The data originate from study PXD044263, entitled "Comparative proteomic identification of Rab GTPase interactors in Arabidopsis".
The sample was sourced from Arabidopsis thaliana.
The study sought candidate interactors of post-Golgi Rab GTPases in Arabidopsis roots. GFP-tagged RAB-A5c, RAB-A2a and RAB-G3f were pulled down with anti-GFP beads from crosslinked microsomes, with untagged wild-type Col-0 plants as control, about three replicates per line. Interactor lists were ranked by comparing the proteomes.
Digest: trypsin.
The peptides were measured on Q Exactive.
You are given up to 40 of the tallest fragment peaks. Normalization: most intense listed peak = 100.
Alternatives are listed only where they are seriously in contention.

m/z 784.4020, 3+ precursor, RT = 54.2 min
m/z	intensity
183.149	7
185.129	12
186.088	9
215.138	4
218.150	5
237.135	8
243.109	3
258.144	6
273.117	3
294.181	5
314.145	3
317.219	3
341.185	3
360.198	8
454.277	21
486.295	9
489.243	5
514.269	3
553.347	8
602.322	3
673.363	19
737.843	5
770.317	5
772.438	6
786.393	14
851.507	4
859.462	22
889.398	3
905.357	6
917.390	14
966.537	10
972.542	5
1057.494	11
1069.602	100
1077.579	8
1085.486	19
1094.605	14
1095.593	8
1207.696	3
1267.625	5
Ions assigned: y2 = 218.150; y3 = 317.219; y4 = 454.277; y5 = 553.347; y8 = 851.507; y9 = 966.537; y10 = 1094.605; y10-NH3 = 1077.579
Ranking:
  GDANSISVGAGTNIQDNALVHVAK, 90%
Mods: none; Theoretical neutral mass: 2350.1877 Da; Precursor error: -1.5 ppm; Matched intensity: 18%; Organism: Arabidopsis thaliana; Stretches of unproven order: G1-I14, N17-L19, A23-K24